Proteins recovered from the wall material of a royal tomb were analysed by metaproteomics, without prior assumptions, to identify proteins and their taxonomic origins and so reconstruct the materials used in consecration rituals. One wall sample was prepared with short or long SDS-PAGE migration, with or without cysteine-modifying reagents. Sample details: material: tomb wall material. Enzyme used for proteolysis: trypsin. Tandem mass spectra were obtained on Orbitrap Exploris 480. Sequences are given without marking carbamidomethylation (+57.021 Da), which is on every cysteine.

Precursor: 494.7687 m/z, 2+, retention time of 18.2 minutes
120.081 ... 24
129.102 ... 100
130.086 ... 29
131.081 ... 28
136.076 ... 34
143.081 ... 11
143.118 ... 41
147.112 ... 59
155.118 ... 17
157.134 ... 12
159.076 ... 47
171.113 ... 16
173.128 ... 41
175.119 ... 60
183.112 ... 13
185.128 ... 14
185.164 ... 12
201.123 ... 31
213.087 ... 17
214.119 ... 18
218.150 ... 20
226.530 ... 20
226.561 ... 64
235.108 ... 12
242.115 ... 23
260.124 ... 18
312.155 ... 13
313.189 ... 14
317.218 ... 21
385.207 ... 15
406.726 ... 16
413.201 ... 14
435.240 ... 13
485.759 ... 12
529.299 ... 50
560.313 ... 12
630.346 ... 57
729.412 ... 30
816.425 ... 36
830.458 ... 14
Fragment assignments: 129.102 y1-H2O, 130.086 y1-NH3, 131.081 a2, 143.118 internal VA-CO, 147.112 y1, 159.076 b2, 171.113 internal VA, 201.123 y2-NH3, 213.087 internal PD, 218.150 y2, 242.115 b3-H2O, 260.124 b3, 312.155 internal PDV, 317.218 y3, 406.726 y8-H2O 2+, 413.201 internal VTPD, 435.240 y9-H2O 2+, 485.759 precursor-H2O 2+, 529.299 y5, 630.346 y6, 729.412 y7, 830.458 y8
Candidate: TGTVTPDVAK (99%)
Elemental formula: C42H73N11O16
Calculated mass: 987.5237 Da
Error: -0.8 ppm
Backbone bonds with an ion: 7 of 9
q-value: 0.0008